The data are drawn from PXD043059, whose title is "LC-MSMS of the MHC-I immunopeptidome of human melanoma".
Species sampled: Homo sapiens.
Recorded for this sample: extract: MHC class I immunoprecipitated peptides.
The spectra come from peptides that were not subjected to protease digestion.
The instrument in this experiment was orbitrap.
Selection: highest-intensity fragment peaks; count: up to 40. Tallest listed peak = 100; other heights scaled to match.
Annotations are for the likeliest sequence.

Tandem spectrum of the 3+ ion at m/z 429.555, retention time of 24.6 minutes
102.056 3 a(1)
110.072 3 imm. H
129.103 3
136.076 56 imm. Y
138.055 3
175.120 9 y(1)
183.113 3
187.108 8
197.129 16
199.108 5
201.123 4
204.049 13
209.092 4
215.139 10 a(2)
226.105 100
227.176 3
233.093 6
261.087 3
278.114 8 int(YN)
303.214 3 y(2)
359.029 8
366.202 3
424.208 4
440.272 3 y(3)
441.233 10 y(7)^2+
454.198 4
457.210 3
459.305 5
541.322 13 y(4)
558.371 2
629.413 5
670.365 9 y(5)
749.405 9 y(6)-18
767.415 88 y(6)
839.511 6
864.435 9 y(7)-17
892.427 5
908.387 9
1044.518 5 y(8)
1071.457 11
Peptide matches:
  ELYNPETHKR: 99%
Mods: none
Formula: C56H87N17O18
Explained intensity: 51%
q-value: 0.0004
Source protein: Polyamine-transporting ATPase 13A3 (ATP13A3, Q9H7F0)
Location: 347-356
Species: Homo sapiens
Observed mass: 1285.643 Da